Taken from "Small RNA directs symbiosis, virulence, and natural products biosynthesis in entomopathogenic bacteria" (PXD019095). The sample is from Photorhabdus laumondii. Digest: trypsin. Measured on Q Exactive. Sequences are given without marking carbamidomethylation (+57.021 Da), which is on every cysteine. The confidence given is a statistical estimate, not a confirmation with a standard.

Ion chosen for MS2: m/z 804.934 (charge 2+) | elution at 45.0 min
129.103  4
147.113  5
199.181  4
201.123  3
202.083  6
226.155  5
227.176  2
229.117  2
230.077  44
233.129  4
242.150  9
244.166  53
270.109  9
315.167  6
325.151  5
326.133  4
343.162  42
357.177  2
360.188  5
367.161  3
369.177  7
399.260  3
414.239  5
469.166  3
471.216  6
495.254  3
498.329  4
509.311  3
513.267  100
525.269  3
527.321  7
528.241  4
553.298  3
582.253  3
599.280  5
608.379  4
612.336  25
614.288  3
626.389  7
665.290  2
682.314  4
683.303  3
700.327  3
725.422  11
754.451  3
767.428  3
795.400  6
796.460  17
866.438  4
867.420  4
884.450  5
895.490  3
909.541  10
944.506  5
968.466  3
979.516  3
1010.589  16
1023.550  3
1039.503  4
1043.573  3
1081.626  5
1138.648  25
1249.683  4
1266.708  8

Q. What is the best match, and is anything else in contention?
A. NDLQGATLAIVPGDPK 99%

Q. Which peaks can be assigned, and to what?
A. y5+ = 513.267; y2+ = 244.166; b2+ = 230.077; b3+ = 343.162; y6+ = 612.336; y12+ = 1138.648; y8+ = 796.460; y10+ = 1010.589; y7+ = 725.422; y9+ = 909.541; internal LQ = 242.150; internal PGD = 270.109; y13+ = 1266.708; internal VPGD = 369.177; a2+ = 202.083; b4+ = 471.216; a3+ = 315.167; b8-H2O+ = 795.400; y2-H2O+ = 226.155; y11+ = 1081.626; b9+ = 884.450; b3-H2O+ = 325.151; b6+ = 599.280; y1+ = 147.113; y1-H2O+ = 129.103; b3-NH3+ = 326.133; b9-H2O+ = 866.438; b9-NH3+ = 867.420; b5+ = 528.241; y13-NH3+ = 1249.683; b7-H2O+ = 682.314; y5-H2O+ = 495.254; internal PGDP = 367.161; internal DL-CO = 201.123; b7+ = 700.327; b6-NH3+ = 582.253; internal TLAI = 399.260; b10-H2O+ = 979.516; b7-NH3+ = 683.303; internal DLQ = 357.177; internal DL = 229.117

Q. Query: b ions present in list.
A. b2, b3, b4, b5, b6, b7 and b9.

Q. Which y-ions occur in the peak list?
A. y1, y2, y5, y6, y7, y8, y9, y10, y11, y12 and y13.

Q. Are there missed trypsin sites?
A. No site was missed.